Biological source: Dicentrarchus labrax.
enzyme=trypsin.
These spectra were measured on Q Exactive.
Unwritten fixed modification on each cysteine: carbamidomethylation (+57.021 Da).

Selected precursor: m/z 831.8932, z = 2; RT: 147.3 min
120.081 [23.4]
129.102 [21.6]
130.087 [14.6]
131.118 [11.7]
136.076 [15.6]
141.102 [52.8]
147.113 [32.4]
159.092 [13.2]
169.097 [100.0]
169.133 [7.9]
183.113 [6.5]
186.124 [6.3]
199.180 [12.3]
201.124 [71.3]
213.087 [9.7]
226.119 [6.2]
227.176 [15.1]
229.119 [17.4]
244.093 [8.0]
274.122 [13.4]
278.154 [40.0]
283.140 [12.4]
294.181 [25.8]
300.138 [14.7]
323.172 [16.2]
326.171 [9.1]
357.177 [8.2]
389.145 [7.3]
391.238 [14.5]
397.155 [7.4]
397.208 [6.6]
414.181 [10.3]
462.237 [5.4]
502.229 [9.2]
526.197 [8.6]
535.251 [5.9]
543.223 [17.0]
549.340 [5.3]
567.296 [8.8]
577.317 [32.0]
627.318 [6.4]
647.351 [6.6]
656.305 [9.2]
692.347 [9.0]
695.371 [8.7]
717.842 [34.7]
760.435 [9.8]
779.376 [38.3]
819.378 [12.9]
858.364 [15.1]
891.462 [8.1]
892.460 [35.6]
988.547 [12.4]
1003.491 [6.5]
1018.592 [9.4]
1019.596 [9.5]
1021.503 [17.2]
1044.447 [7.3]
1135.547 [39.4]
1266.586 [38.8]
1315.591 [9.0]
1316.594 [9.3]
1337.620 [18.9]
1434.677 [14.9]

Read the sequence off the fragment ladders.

The precursor has m/z 831.8932 and charge 2+, which gives a neutral mass of 1661.772 Da.

y ladder from the C-terminus, baseline water + proton = 19.018:
y1 147.113: +128.095 = K
y2 278.154: +131.041 = M
y3 391.238: +113.084 = L/I
y4 577.317: +186.079 = W
y5 692.347: +115.030 = D
y6 779.376: +87.029 = S
y7 892.460: +113.084 = L/I
y8 1021.503: +129.043 = E
y9 1135.547: +114.044 = N
y10 1266.586: +131.039 = M
y11 1337.620: +71.034 = A
y12 1434.677: +97.057 = P
MH+ exceeds the last y ion by 228.10, corresponding to a gap that may be D + L/I, or E + V, or M + P, or N + N (this step gives no order)

Here is the b series, read from the N-terminus and starting from a proton (1.007):
b2 229.119: +228.112 = a gap that may be D + L/I, or E + V, or M + P (this step gives no order)
b3 326.171: +97.052 = P
b4 397.208: +71.037 = A

Sequence with mass gaps: (228.112 Da)PAMNELSDWLMK. Read L as L or I.

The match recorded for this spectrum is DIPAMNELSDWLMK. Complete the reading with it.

The gap of 228.112 is DI, calculated 228.111.
Its calculated mass is 1661.779 Da, and the precursor gives 1661.772.

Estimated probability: 0.99
Marked peaks: [(129.10, "y1-H2O"), (130.09, "y1-NH3"), (141.10, "internal-PA-CO"), (147.11, "y1"), (159.09, "imm. W"), (169.10, "internal-PA"), (201.12, "a2"), (229.12, "b2"), (244.09, "internal-NE"), (278.15, "y2"), (300.14, "internal-PAM"), (326.17, "b3"), (357.18, "internal-NEL"), (389.15, "internal-SDW"), (391.24, "y3"), (397.21, "b4"), (414.18, "internal-PAMN"), (502.23, "internal-LSDW"), (543.22, "internal-PAMNE"), (577.32, "y4"), (656.31, "internal-PAMNEL"), (692.35, "y5"), (717.84, "y12²⁺"), (779.38, "y6"), (892.46, "y7"), (1003.49, "y8-H2O"), (1021.50, "y8"), (1135.55, "y9"), (1266.59, "y10"), (1337.62, "y11"), (1434.68, "y12")]